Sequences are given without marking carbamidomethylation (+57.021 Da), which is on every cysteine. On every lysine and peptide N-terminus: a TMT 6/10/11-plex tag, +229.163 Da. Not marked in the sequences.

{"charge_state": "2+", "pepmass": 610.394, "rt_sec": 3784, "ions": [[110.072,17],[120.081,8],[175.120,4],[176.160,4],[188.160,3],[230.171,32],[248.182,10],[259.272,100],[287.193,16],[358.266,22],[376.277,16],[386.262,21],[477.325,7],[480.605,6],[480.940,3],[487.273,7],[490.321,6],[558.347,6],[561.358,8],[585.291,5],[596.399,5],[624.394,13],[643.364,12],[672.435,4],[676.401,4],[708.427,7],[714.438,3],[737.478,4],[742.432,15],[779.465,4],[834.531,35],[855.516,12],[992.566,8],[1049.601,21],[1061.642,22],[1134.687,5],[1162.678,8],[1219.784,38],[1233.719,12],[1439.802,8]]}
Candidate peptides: {"GVPIFTK": "99%"}
Chemical formula: C53[13C]8H100N10[15N]2O13; Theoretical neutral mass: 1218.7742 Da; Matched intensity: 40%; Bonds covered: 6 of 6; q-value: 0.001; Protein: Spore coat protein I (cotI, O34656); Peptide ends: one end was not made by the enzyme; Order not shown by the fragments: none
Annotation: 120.081 is immonium F, 230.171 is whole tag, 287.193 is b1, 358.266 is a2, 376.277 is y1, 386.262 is b2, 477.325 is y2, 596.399 is b4, 624.394 is y3, 737.478 is y4, 834.531 is y5, 1219.784 is parent

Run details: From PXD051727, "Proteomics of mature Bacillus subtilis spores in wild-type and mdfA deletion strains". Organism of origin: Bacillus subtilis PY79. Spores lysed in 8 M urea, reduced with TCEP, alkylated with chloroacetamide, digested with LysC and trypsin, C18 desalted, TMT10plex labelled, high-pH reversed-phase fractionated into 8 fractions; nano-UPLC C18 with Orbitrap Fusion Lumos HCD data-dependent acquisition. Recorded for this sample: strain: PY79; material: mature spores; extract: high pH reversed-phase peptide fraction; fraction: 7. The proteins were cleaved with trypsin.